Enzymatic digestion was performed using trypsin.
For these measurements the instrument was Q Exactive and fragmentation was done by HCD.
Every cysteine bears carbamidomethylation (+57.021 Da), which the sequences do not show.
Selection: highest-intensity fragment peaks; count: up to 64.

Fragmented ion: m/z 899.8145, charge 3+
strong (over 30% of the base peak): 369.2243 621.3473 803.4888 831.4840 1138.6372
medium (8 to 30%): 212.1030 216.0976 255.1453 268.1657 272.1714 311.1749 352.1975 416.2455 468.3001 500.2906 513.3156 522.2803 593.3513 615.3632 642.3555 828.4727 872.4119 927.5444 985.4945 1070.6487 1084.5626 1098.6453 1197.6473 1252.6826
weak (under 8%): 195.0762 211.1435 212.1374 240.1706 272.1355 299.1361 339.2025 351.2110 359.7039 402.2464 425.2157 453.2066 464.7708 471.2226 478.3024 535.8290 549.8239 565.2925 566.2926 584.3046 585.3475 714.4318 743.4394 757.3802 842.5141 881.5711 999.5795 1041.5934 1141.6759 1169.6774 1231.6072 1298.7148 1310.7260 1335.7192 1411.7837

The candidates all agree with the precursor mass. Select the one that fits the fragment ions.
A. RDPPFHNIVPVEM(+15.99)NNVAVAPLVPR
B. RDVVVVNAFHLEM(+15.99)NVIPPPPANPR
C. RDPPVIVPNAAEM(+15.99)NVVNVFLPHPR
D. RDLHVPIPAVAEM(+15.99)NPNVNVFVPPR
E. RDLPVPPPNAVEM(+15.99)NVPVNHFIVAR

Which one? D, RDLHVPIPAVAEM(+15.99)NPNVNVFVPPR. Matched b and y fragment ions: 2 for A, 2 for B, 2 for C, 25 for D and 1 for E.

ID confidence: 99%
Peak assignments:
m/z 211.1435: internal PI
m/z 212.1030: internal NP
m/z 255.1453: y2-NH3
m/z 268.1657: internal PAV
m/z 272.1355: b2
m/z 272.1714: y2
m/z 311.1749: b5^2+
m/z 339.2025: internal PAVA
m/z 352.1975: y3-NH3
m/z 359.7039: b6^2+
m/z 369.2243: y3
m/z 416.2455: b7^2+
m/z 425.2157: internal NPNV
m/z 464.7708: b8^2+
m/z 468.3001: y4
m/z 478.3024: internal PIPAV
m/z 500.2906: b9^2+
m/z 522.2803: b4
m/z 549.8239: b10^2+
m/z 585.3475: b11^2+
m/z 593.3513: a5
m/z 615.3632: y5
m/z 621.3473: b5
m/z 714.4318: y6
m/z 803.4888: a7
m/z 828.4727: y7
m/z 831.4840: b7
m/z 927.5444: y8
m/z 999.5795: b9
m/z 1041.5934: y9
m/z 1070.6487: a10
m/z 1098.6453: b10
m/z 1138.6372: y10
m/z 1169.6774: b11
m/z 1252.6826: y11
m/z 1298.7148: b12
m/z 1335.7192: y12-CH4SO